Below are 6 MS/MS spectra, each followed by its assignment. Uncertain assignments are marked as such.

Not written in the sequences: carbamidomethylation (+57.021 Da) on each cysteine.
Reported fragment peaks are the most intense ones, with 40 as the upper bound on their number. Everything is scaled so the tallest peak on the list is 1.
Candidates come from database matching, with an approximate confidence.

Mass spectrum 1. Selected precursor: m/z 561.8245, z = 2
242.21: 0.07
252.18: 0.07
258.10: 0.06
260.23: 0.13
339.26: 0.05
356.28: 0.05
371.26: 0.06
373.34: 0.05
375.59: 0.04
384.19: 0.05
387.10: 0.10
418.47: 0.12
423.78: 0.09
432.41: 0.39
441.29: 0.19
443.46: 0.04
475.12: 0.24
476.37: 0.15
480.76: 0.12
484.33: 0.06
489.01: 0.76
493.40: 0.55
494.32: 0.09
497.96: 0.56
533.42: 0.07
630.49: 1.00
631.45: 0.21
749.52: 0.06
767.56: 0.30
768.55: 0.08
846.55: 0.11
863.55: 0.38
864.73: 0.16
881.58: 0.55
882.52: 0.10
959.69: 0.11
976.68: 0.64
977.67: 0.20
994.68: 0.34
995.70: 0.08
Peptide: KLNHPCIIK (99%)
From protein: Serine/threonine-protein kinase Chk2 (CHEK2, O96017); Taxon: Homo sapiens
Explained peaks: y2 260.23, b3-NH3 339.26, y3 373.34, b7²⁺ 432.41, y7²⁺ 441.29, b4-NH3 476.37, b8²⁺ 489.01, b4 493.40, b4 13C 494.32, y8²⁺ 497.96, y4 533.42, y5 630.49, y5 13C 631.45, y6-H2O 749.52, y6 767.56, y6 13C 768.55, b7-NH3 846.55, b7 863.55, b7 13C 864.73, y7 881.58, y7 13C 882.52, b8-NH3 959.69, b8 976.68, y8 994.68, y8 13C 995.70

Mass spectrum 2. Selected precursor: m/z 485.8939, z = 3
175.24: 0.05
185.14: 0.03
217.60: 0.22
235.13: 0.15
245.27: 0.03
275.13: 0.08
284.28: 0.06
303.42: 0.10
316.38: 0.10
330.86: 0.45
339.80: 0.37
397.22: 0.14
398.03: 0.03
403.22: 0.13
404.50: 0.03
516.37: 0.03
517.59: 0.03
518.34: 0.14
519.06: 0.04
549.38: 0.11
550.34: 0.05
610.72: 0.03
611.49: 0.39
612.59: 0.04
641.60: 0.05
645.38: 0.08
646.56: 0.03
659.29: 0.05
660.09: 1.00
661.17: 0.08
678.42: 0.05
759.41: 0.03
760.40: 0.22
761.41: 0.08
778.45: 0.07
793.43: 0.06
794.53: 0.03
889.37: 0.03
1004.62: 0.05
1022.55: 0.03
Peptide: HPWLQ[+0.9840]DEDMKR (99%)
From protein: Serine/threonine-protein kinase Chk2 (CHEK2, O96017); Taxon: Homo sapiens
Explained peaks: y1 175.24, y3²⁺ 217.60, b2 235.13, y4²⁺ 275.13, y2 303.42, y5-H2O²⁺ 330.86, y5²⁺ 339.80, y6²⁺ 397.22, b3-H2O 403.22, b4-H2O 516.37, y8²⁺ 518.34, y4 549.38, y4 13C 550.34, y9²⁺ 611.49, b10²⁺ 641.60, b5-H2O 645.38, b5-H2O 13C 646.56, y10²⁺ 660.09, y5 678.42, b6-H2O 760.40, b6-H2O 13C 761.41, b6 778.45, y6 793.43, y6 13C 794.53, b7-H2O 889.37, b8 1022.55

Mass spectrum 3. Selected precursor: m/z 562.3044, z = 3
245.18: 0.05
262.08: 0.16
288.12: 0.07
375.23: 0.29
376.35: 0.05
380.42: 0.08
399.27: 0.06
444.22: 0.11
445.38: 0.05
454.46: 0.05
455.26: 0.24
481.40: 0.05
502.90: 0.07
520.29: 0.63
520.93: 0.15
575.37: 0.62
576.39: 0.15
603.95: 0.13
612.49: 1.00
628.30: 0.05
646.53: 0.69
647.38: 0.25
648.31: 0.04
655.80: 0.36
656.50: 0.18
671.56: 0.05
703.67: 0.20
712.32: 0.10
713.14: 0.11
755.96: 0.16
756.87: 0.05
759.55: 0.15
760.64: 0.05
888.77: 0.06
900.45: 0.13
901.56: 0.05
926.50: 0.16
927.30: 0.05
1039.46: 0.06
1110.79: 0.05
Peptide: RPLNNN[+0.9840]SEIALSLSR (40%); alternatively RPLNN[+0.9840]NSEIALSLSR (40%); alternatively RPLN[+0.9840]NNSEIALSLSR (15%)
The fragments leave the site open.
From protein: Serine/threonine-protein kinase Chk2 (CHEK2, O96017); Taxon: Homo sapiens
Explained peaks for the leading candidate: y2-NH3 245.18, y2 262.08, y5²⁺ 288.12, y3 375.23, y3 13C 376.35, y7²⁺ 380.42, b7²⁺ 399.27, y4-H2O 444.22, b4 481.40, b9²⁺ 520.29, y5 575.37, y5 13C 576.39, b11²⁺ 612.49, y6 646.53, y6 13C 647.38, b12²⁺ 655.80, b13-H2O²⁺ 703.67, b13²⁺ 712.32, b14²⁺ or y14-H2O²⁺ 755.96, y7 759.55, y7 13C 760.64, b8 926.50, b8 13C 927.30, b9 1039.46, b10 1110.79

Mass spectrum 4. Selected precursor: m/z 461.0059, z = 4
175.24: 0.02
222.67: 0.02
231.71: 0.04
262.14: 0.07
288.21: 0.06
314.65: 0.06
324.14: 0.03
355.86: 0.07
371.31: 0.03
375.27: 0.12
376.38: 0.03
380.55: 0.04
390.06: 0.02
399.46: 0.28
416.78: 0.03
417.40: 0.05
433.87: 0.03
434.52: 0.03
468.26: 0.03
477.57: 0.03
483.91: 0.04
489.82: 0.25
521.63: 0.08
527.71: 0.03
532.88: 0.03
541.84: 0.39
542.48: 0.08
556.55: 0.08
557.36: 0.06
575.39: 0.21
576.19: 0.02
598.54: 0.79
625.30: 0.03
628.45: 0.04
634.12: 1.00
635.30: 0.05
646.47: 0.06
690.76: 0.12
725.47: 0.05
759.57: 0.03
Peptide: RRPLNNN[+0.9840]SEIALSLSR (45%); alternatively RRPLNN[+0.9840]NSEIALSLSR (25%); alternatively RRPLN[+0.9840]NNSEIALSLSR (25%)
The fragments leave the site open.
From protein: Serine/threonine-protein kinase Chk2 (CHEK2, O96017); Taxon: Homo sapiens
Explained peaks for the leading candidate: y1 175.24, y2 262.14, y3 375.27, b10³⁺ 399.46, b13³⁺ 489.82, b9²⁺ 541.84, b15³⁺ or y15-H2O³⁺ 556.55, y5 575.39, b10²⁺ 598.54, y6-H2O 628.45, b11²⁺ 634.12, y6 646.47, b12²⁺ 690.76, y7 759.57

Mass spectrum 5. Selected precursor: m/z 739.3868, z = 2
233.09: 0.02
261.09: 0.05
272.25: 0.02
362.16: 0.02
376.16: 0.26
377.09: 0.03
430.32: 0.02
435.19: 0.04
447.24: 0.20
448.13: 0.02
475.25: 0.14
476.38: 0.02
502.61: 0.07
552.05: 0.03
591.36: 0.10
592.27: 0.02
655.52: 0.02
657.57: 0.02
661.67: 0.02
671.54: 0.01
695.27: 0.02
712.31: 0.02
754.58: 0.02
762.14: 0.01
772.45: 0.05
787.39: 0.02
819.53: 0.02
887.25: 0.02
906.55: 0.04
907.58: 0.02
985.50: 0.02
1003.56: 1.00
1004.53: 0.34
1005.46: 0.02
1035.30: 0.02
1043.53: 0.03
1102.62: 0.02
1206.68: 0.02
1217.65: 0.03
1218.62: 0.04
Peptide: LFDVPSLN[+0.9840]GVYPR (99%)
From protein: Centrosomal protein of 70 kDa (CEP70, Q8NHQ1); Taxon: Homo sapiens
Explained peaks: a2 233.09, b2 261.09, b3 376.16, b3 13C 377.09, y3 435.19, a4 447.24, b4 475.25, b4 13C 476.38, y10²⁺ 552.05, y5 591.36, y5 13C 592.27, b7 772.45, y8 906.55, y8 13C 907.58, y9-H2O 985.50, y9 1003.56, y9 13C 1004.53, b10 1043.53, y10 1102.62, y11 1217.65

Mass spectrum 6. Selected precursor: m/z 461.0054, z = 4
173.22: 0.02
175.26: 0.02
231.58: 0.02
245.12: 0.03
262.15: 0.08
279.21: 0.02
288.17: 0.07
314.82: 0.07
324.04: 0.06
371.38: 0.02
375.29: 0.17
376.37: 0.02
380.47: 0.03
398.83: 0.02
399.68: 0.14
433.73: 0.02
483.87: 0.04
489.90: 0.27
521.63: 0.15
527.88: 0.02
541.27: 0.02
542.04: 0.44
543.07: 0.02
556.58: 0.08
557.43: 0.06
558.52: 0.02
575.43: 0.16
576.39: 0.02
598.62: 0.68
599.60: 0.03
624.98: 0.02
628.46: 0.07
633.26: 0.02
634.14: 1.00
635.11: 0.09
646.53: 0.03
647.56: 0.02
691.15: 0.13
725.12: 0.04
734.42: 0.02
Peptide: RRPLNNN[+0.9840]SEIALSLSR (70%); alternatively RRPLNN[+0.9840]NSEIALSLSR (15%); alternatively RRPLN[+0.9840]NNSEIALSLSR (15%)
The fragments leave the site open.
From protein: Serine/threonine-protein kinase Chk2 (CHEK2, O96017); Taxon: Homo sapiens
Explained peaks for the leading candidate: y1 175.26, y3 375.29, y7²⁺ 380.47, b10³⁺ 399.68, b13³⁺ 489.90, b9²⁺ 542.04, b15³⁺ or y15-H2O³⁺ 556.58, y5 575.43, y5 13C 576.39, b10²⁺ 598.62, y6-H2O 628.46, b11²⁺ 634.14, y6 646.53

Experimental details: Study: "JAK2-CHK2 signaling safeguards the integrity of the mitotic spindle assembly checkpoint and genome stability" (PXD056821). The sample under study is from Homo sapiens. The study looks for mitosis-specific phosphorylation sites on checkpoint kinase CHK2. Ectopically expressed myc-CHK2 was immunoprecipitated from HEK293T cells with or without overnight nocodazole mitotic arrest and analysed by LC-MS/MS for phosphosites. Runs cover two CHK2 constructs (CHK2 and a 'KD' variant), each with and without nocodazole. For these measurements the instrument was LTQ Orbitrap Elite. The fragment scans are low resolution (about ±0.5 m/z).